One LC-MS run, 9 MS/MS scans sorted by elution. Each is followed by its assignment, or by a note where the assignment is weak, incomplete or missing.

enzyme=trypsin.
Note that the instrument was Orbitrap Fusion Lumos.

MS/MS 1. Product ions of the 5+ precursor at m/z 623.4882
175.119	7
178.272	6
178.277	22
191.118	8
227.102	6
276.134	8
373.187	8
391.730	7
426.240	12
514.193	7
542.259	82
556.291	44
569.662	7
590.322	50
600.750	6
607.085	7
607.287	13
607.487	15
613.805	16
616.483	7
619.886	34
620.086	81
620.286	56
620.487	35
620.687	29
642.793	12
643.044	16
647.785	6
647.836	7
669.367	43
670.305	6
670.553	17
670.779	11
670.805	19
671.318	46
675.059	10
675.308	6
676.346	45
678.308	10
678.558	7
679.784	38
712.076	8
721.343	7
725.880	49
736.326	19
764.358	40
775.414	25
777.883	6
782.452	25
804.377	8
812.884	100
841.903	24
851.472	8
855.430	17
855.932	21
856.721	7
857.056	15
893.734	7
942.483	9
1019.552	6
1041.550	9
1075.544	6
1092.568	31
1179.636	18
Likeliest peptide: QAAFQM(+15.99)QMHESALPWDDHRPQVTW(+31.99)R (20%); alternatively QAAFQMQM(+15.99)HESALPWDDHRPQVTW(+31.99)R (15%)
The doubt is over which residue is modified.
Measured neutral mass: 3112.405 Da
Fragment matches under the best match:
175.119	7	y(1)
178.272	6	?
178.277	22	?
191.118	8	?
227.102	6	?
276.134	8	?
373.187	8	?
391.730	7	?
426.240	12	?
514.193	7	PWDD internal
542.259	82	y(12)(3+)
556.291	44	y(8)(2+)
569.662	7	?
590.322	50	?
600.750	6	b(10)-H2O(2+)
607.085	7	?
607.287	13	?
607.487	15	?
613.805	16	y(9)(2+)
616.483	7	?
619.886	34	prec-H2O(5+)
620.086	81	prec-NH3(5+)
620.286	56	prec-NH3(5+)+i
620.487	35	prec-NH3(5+)+2i
620.687	29	prec-NH3(5+)+3i
642.793	12	?
643.044	16	?
647.785	6	?
647.836	7	?
669.367	43	?
670.305	6	?
670.553	17	?
670.779	11	?
670.805	19	?
671.318	46	y(10)(2+)
675.059	10	?
675.308	6	?
676.346	45	?
678.308	10	?
678.558	7	?
679.784	38	b(12)-H2O(2+)
712.076	8	?
721.343	7	y(17)(3+)
725.880	49	?
736.326	19	b(13)-H2O(2+)
764.358	40	y(11)(2+)
775.414	25	?
777.883	6	?
782.452	25	?
804.377	8	y(12)-NH3(2+)
812.884	100	y(12)(2+)
841.903	24	?
851.472	8	?
855.430	17	?
855.932	21	?
856.721	7	y(20)(3+)
857.056	15	y(20)(3+)+i
893.734	7	?
942.483	9	?
1019.552	6	?
1041.550	9	?
1075.544	6	?
1092.568	31	?
1179.636	18	?

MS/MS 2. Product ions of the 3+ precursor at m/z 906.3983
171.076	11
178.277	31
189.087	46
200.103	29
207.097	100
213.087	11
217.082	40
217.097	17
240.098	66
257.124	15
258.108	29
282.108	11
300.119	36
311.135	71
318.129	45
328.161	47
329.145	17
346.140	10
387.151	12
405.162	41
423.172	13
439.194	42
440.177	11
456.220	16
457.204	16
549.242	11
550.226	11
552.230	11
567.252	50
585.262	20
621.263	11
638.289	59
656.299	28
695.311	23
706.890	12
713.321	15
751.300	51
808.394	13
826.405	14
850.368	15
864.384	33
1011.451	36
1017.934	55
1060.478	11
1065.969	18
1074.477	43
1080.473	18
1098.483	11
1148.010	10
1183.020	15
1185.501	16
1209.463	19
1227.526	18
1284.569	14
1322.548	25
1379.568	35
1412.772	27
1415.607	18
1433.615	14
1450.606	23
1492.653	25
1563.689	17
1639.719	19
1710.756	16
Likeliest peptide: EQAQQAGLDDEVPHGQESDLFSETS (99%)
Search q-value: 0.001
Measured neutral mass: 2716.173 Da
Peptide ends: one end was not made by the enzyme
Residues whose order the peaks leave open: E1-Q2, D9-E11, P13-D19, S22-E23, T24-S25
Fragment matches:
171.076	11	?
178.277	31	?
189.087	46	y(2)-H2O
200.103	29	QA internal
207.097	100	y(2)
213.087	11	?
217.082	40	ES internal
217.097	17	?
240.098	66	b(2)-H2O
257.124	15	QQ internal
258.108	29	b(2)
282.108	11	?
300.119	36	?
311.135	71	b(3)-H2O
318.129	45	y(3)-H2O
328.161	47	QAQ internal
329.145	17	b(3)
346.140	10	?
387.151	12	?
405.162	41	y(4)-H2O
423.172	13	y(4)
439.194	42	b(4)-H2O
440.177	11	b(4)-NH3
456.220	16	QAQQ internal
457.204	16	b(4)
549.242	11	PHGQE internal
550.226	11	?
552.230	11	y(5)-H2O
567.252	50	b(5)-H2O
585.262	20	b(5)
621.263	11	?
638.289	59	b(6)-H2O
656.299	28	b(6)
695.311	23	b(7)-H2O
706.890	12	?
713.321	15	b(7)
751.300	51	?
808.394	13	b(8)-H2O
826.405	14	b(8)
850.368	15	?
864.384	33	?
1011.451	36	?
1017.934	55	b(19)(2+)
1060.478	11	?
1065.969	18	b(20)-NH3(2+)
1074.477	43	b(20)(2+)
1080.473	18	?
1098.483	11	?
1148.010	10	b(21)(2+)
1183.020	15	b(22)-NH3(2+)
1185.501	16	b(11)
1209.463	19	?
1227.526	18	?
1284.569	14	b(12)
1322.548	25	?
1379.568	35	?
1412.772	27	?
1415.607	18	y(13)-H2O
1433.615	14	y(13)
1450.606	23	?
1492.653	25	?
1563.689	17	?
1639.719	19	?
1710.756	16	?

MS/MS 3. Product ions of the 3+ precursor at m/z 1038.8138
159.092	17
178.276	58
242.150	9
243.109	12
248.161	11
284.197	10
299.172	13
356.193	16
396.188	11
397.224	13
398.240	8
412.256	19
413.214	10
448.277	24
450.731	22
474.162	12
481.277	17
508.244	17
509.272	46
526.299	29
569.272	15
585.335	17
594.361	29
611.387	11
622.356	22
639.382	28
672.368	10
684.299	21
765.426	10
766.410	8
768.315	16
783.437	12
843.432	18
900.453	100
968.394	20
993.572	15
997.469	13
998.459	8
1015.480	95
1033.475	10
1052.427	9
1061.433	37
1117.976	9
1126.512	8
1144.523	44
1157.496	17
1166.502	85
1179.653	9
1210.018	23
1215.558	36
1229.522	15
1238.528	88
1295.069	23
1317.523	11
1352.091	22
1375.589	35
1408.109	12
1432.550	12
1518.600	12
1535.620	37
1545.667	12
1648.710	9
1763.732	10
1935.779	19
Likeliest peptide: IGIQNLGSPLWGDDIC(+57.02)C(+57.02)AEN(+0.98)GGNSHSLTK (99%)
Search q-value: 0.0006
Measured neutral mass: 3113.420 Da
Residues whose order the peaks leave open: I1-I3, G12-D13, G22-N23, S26-L27, T28-K29
Fragment matches:
159.092	17	immonium W
178.276	58	?
242.150	9	IQ internal
243.109	12	QN internal
248.161	11	y(2)
284.197	10	b(3)
299.172	13	GIQ internal
356.193	16	IQN internal
396.188	11	?
397.224	13	PLW internal
398.240	8	?
412.256	19	b(4)
413.214	10	y(8)-H2O(2+)
448.277	24	y(4)
450.731	22	y(9)(2+)
474.162	12	WGDD internal
481.277	17	?
508.244	17	y(10)(2+)
509.272	46	b(5)-NH3
526.299	29	b(5)
569.272	15	PLWGD internal
585.335	17	y(5)
594.361	29	?
611.387	11	a(6)
622.356	22	b(6)-NH3
639.382	28	b(6)
672.368	10	y(6)
684.299	21	PLWGDD internal
765.426	10	b(8)-H2O
766.410	8	b(8)-NH3
768.315	16	y(14)(2+)
783.437	12	b(8)
843.432	18	y(8)
900.453	100	y(9)
968.394	20	y(18)(2+)
993.572	15	b(10)
997.469	13	y(10)-H2O
998.459	8	y(10)-NH3
1015.480	95	y(10)
1033.475	10	?
1052.427	9	y(19)-H2O(2+)
1061.433	37	y(19)(2+)
1117.976	9	y(20)(2+)
1126.512	8	y(11)-H2O
1144.523	44	y(11)
1157.496	17	y(21)-H2O(2+)
1166.502	85	y(21)(2+)
1179.653	9	b(11)
1210.018	23	y(22)(2+)
1215.558	36	y(12)
1229.522	15	y(23)-H2O(2+)
1238.528	88	y(23)(2+)
1295.069	23	y(24)(2+)
1317.523	11	?
1352.091	22	y(25)(2+)
1375.589	35	y(13)
1408.109	12	?
1432.550	12	?
1518.600	12	y(14)-NH3
1535.620	37	y(14)
1545.667	12	?
1648.710	9	y(15)
1763.732	10	y(16)
1935.779	19	y(18)

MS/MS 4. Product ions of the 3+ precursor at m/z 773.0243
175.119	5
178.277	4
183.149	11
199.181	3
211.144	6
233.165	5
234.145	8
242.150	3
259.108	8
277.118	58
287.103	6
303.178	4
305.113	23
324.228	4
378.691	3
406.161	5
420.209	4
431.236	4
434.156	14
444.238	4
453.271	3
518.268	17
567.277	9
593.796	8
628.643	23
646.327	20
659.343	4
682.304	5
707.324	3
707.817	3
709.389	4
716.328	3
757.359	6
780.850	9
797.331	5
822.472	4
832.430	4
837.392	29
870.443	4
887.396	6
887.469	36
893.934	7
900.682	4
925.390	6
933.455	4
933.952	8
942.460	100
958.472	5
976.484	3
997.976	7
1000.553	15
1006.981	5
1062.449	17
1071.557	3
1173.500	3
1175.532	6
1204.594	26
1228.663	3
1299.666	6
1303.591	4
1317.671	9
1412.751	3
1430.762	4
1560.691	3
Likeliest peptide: (+42.01)-DFEPILEQQIHQDDFGESK (80%)
Measured neutral mass: 2316.051 Da
Fragment matches:
175.119	5	?
178.277	4	?
183.149	11	PI-CO internal
199.181	3	?
211.144	6	PI internal
233.165	5	?
234.145	8	y(2)
242.150	3	QI internal
259.108	8	?
277.118	58	a(2)
287.103	6	b(2)-H2O
303.178	4	?
305.113	23	b(2)
324.228	4	PIL internal
378.691	3	?
406.161	5	a(3)
420.209	4	y(4)
431.236	4	?
434.156	14	b(3)
444.238	4	?
453.271	3	EPIL internal
518.268	17	?
567.277	9	y(5)
593.796	8	?
628.643	23	y(16)(3+)
646.327	20	?
659.343	4	?
682.304	5	y(6)
707.324	3	y(12)-H2O(2+)
707.817	3	y(12)-NH3(2+)
709.389	4	PILEQQ internal
716.328	3	y(12)(2+)
757.359	6	?
780.850	9	y(13)(2+)
797.331	5	y(7)
822.472	4	?
832.430	4	?
837.392	29	y(14)(2+)
870.443	4	?
887.396	6	?
887.469	36	?
893.934	7	y(15)(2+)
900.682	4	?
925.390	6	y(8)
933.455	4	y(16)-H2O(2+)
933.952	8	y(16)-NH3(2+)
942.460	100	y(16)(2+)
958.472	5	?
976.484	3	?
997.976	7	y(17)-H2O(2+)
1000.553	15	?
1006.981	5	y(17)(2+)
1062.449	17	y(9)
1071.557	3	?
1173.500	3	?
1175.532	6	y(10)
1204.594	26	?
1228.663	3	?
1299.666	6	?
1303.591	4	y(11)
1317.671	9	?
1412.751	3	?
1430.762	4	?
1560.691	3	y(13)

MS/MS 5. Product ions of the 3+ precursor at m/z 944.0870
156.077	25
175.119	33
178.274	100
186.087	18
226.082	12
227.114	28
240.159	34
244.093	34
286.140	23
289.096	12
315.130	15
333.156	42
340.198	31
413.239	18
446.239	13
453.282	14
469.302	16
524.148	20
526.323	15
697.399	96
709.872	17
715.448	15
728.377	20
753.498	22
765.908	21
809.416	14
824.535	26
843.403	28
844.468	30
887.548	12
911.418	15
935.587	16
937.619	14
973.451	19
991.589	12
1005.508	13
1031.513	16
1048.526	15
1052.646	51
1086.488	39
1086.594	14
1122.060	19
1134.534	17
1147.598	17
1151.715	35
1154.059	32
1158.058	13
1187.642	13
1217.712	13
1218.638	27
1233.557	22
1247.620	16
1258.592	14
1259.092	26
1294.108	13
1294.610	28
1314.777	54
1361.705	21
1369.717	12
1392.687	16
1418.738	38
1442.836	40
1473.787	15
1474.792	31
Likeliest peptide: VGEVGGNTLGFYDC(+57.02)QFNEDGSMIIAH (90%)
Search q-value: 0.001
Measured neutral mass: 2829.239 Da
Peptide ends: one end was not made by the enzyme
Residues whose order the peaks leave open: V1-E3, V4-F11, Y12-Q15, N17-E18, G20-M22
Fragment matches:
156.077	25	y(1)
175.119	33	?
178.274	100	?
186.087	18	?
226.082	12	?
227.114	28	y(2)
240.159	34	?
244.093	34	?
286.140	23	b(3)
289.096	12	?
315.130	15	?
333.156	42	?
340.198	31	y(3)
413.239	18	?
446.239	13	?
453.282	14	y(4)
469.302	16	?
524.148	20	?
526.323	15	?
697.399	96	?
709.872	17	?
715.448	15	?
728.377	20	y(7)
753.498	22	?
765.908	21	?
809.416	14	b(9)-H2O
824.535	26	?
843.403	28	y(8)
844.468	30	?
887.548	12	?
911.418	15	?
935.587	16	?
937.619	14	?
973.451	19	?
991.589	12	?
1005.508	13	?
1031.513	16	b(11)
1048.526	15	?
1052.646	51	?
1086.488	39	y(10)
1086.594	14	?
1122.060	19	?
1134.534	17	?
1147.598	17	?
1151.715	35	?
1154.059	32	?
1158.058	13	?
1187.642	13	?
1217.712	13	?
1218.638	27	?
1233.557	22	y(11)
1247.620	16	?
1258.592	14	?
1259.092	26	?
1294.108	13	?
1294.610	28	?
1314.777	54	?
1361.705	21	?
1369.717	12	?
1392.687	16	?
1418.738	38	?
1442.836	40	?
1473.787	15	?
1474.792	31	?

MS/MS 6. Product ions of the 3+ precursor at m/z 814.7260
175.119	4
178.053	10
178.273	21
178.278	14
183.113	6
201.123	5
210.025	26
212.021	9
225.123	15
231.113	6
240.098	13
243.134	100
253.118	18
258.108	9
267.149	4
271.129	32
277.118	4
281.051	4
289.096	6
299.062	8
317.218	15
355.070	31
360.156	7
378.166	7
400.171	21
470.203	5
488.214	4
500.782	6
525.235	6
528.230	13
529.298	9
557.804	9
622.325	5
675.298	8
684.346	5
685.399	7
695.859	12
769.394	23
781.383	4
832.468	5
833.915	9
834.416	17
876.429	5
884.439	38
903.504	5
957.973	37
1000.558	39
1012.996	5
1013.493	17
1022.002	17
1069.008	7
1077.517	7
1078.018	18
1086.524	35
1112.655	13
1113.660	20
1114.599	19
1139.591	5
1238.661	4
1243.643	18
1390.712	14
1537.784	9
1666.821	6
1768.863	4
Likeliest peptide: (+42.01)-DIEQFTEFFENPAFRPDGLK (80%)
Measured neutral mass: 2441.156 Da
Fragment matches:
175.119	4	?
178.053	10	?
178.273	21	?
178.278	14	?
183.113	6	?
201.123	5	?
210.025	26	?
212.021	9	?
225.123	15	?
231.113	6	?
240.098	13	EQ-H2O internal
243.134	100	a(2)
253.118	18	b(2)-H2O
258.108	9	EQ internal
267.149	4	?
271.129	32	b(2)
277.118	4	EF internal
281.051	4	?
289.096	6	?
299.062	8	?
317.218	15	y(3)
355.070	31	?
360.156	7	FTE-H2O internal
378.166	7	FTE internal
400.171	21	b(3)
470.203	5	?
488.214	4	FENP internal
500.782	6	y(9)(2+)
525.235	6	FTEF internal
528.230	13	b(4)
529.298	9	y(5)
557.804	9	y(10)(2+)
622.325	5	y(11)(2+)
675.298	8	b(5)
684.346	5	PAFRPD internal
685.399	7	y(6)
695.859	12	y(12)(2+)
769.394	23	y(13)(2+)
781.383	4	?
832.468	5	y(7)
833.915	9	y(14)(2+)
834.416	17	y(14)(2+)+i
876.429	5	?
884.439	38	y(15)(2+)
903.504	5	y(8)
957.973	37	y(16)(2+)
1000.558	39	y(9)
1012.996	5	y(17)-H2O(2+)
1013.493	17	y(17)-NH3(2+)
1022.002	17	y(17)(2+)
1069.008	7	?
1077.517	7	y(18)-H2O(2+)
1078.018	18	y(18)-NH3(2+)
1086.524	35	y(18)(2+)
1112.655	13	?
1113.660	20	?
1114.599	19	y(10)
1139.591	5	?
1238.661	4	?
1243.643	18	y(11)
1390.712	14	y(12)
1537.784	9	y(13)
1666.821	6	y(14)
1768.863	4	?

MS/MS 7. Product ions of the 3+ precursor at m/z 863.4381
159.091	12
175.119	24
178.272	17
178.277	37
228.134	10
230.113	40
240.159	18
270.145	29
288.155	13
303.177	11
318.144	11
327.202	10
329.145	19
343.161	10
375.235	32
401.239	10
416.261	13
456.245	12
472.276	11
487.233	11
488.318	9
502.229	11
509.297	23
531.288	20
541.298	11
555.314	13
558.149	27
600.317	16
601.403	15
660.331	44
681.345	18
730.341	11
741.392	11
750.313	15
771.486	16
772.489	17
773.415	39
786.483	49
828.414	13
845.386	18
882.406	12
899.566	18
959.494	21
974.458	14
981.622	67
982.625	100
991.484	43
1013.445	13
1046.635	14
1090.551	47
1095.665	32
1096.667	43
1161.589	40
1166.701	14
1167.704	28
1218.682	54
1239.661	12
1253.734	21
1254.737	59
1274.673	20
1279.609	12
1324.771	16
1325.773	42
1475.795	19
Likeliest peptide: VNDLLWNADSSVLAVW(+31.99)LEDLQR (90%)
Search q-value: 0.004
Measured neutral mass: 2587.292 Da
Residues whose order the peaks leave open: V1-D3, N7-V12
Fragment matches:
159.091	12	immonium W
175.119	24	y(1)
178.272	17	?
178.277	37	?
228.134	10	?
230.113	40	?
240.159	18	?
270.145	29	?
288.155	13	?
303.177	11	y(2)
318.144	11	?
327.202	10	?
329.145	19	b(3)
343.161	10	NDL internal
375.235	32	?
401.239	10	?
416.261	13	y(3)
456.245	12	NDLL internal
472.276	11	?
487.233	11	?
488.318	9	?
502.229	11	?
509.297	23	?
531.288	20	y(4)
541.298	11	?
555.314	13	b(5)
558.149	27	?
600.317	16	?
601.403	15	?
660.331	44	y(5)
681.345	18	?
730.341	11	?
741.392	11	b(6)
750.313	15	?
771.486	16	?
772.489	17	?
773.415	39	y(6)
786.483	49	?
828.414	13	?
845.386	18	?
882.406	12	?
899.566	18	?
959.494	21	?
974.458	14	y(7)-NH3
981.622	67	?
982.625	100	?
991.484	43	y(7)
1013.445	13	?
1046.635	14	?
1090.551	47	y(8)
1095.665	32	?
1096.667	43	?
1161.589	40	y(9)
1166.701	14	?
1167.704	28	?
1218.682	54	?
1239.661	12	?
1253.734	21	?
1254.737	59	?
1274.673	20	y(10)
1279.609	12	?
1324.771	16	?
1325.773	42	?
1475.795	19	?

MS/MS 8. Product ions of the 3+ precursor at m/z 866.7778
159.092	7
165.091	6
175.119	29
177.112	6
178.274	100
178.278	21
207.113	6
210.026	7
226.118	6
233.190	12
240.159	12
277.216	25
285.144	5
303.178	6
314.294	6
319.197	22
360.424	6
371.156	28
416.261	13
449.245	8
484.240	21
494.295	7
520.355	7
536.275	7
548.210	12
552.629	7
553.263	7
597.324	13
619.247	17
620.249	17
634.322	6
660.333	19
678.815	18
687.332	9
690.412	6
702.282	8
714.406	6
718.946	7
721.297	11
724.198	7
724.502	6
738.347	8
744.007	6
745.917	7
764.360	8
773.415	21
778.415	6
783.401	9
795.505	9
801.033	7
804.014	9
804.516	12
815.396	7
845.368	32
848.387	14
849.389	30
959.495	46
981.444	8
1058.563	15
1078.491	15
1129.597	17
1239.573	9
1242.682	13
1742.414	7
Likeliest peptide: (+42.01)-VNDLLWNADSSVLAVWLEDLQR (85%)
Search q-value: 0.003
Measured neutral mass: 2597.312 Da
Residues whose order the peaks leave open: V1-D3, N7-V12, E18-D19
Fragment matches:
159.092	7	immonium W
165.091	6	?
175.119	29	y(1)
177.112	6	?
178.274	100	?
178.278	21	?
207.113	6	?
210.026	7	?
226.118	6	?
233.190	12	?
240.159	12	?
277.216	25	?
285.144	5	?
303.178	6	y(2)
314.294	6	?
319.197	22	?
360.424	6	?
371.156	28	b(3)
416.261	13	y(3)
449.245	8	?
484.240	21	b(4)
494.295	7	?
520.355	7	?
536.275	7	?
548.210	12	?
552.629	7	?
553.263	7	?
597.324	13	b(5)
619.247	17	?
620.249	17	?
634.322	6	?
660.333	19	y(5)
678.815	18	?
687.332	9	?
690.412	6	?
702.282	8	?
714.406	6	?
718.946	7	?
721.297	11	?
724.198	7	?
724.502	6	?
738.347	8	?
744.007	6	?
745.917	7	?
764.360	8	?
773.415	21	y(6)
778.415	6	?
783.401	9	b(6)
795.505	9	?
801.033	7	?
804.014	9	?
804.516	12	?
815.396	7	?
845.368	32	?
848.387	14	?
849.389	30	?
959.495	46	y(7)
981.444	8	?
1058.563	15	y(8)
1078.491	15	?
1129.597	17	y(9)
1239.573	9	b(11)-H2O
1242.682	13	y(10)
1742.414	7	?

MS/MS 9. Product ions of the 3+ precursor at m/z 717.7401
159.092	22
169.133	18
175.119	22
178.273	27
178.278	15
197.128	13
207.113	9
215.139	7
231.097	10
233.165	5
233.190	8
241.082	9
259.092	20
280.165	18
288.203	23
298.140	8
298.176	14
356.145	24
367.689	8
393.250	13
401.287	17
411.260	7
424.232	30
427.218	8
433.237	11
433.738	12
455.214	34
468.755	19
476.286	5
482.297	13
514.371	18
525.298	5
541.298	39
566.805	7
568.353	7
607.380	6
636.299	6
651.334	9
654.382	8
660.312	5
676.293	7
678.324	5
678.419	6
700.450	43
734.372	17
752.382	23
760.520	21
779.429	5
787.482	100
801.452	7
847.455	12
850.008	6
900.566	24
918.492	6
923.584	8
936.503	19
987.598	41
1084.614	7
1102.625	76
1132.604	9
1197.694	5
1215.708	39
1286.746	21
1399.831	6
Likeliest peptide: (+42.01)-TDPVPVTIALDSLSWLLLR (40%)
Measured neutral mass: 2150.198 Da
Fragment matches:
159.092	22	immonium W
169.133	18	PV-CO internal
175.119	22	y(1)
178.273	27	?
178.278	15	?
197.128	13	PV internal
207.113	9	?
215.139	7	TI internal
231.097	10	a(2)
233.165	5	?
233.190	8	?
241.082	9	b(2)-H2O
259.092	20	b(2)
280.165	18	PVT-H2O internal
288.203	23	y(2)
298.140	8	?
298.176	14	PVT internal
356.145	24	b(3)
367.689	8	?
393.250	13	PVPV internal
401.287	17	y(3)
411.260	7	PVTI internal
424.232	30	?
427.218	8	a(4)
433.237	11	?
433.738	12	?
455.214	34	b(4)
468.755	19	?
476.286	5	?
482.297	13	PVTIA internal
514.371	18	y(4)
525.298	5	?
541.298	39	?
566.805	7	?
568.353	7	?
607.380	6	PVPVTI internal
636.299	6	?
651.334	9	b(6)
654.382	8	?
660.312	5	?
676.293	7	?
678.324	5	?
678.419	6	?
700.450	43	y(5)
734.372	17	b(7)-H2O
752.382	23	b(7)
760.520	21	?
779.429	5	?
787.482	100	y(6)
801.452	7	?
847.455	12	b(8)-H2O
850.008	6	?
900.566	24	y(7)
918.492	6	b(9)-H2O
923.584	8	?
936.503	19	b(9)
987.598	41	y(8)
1084.614	7	y(9)-H2O
1102.625	76	y(9)
1132.604	9	?
1197.694	5	y(10)-H2O
1215.708	39	y(10)
1286.746	21	y(11)
1399.831	6	y(12)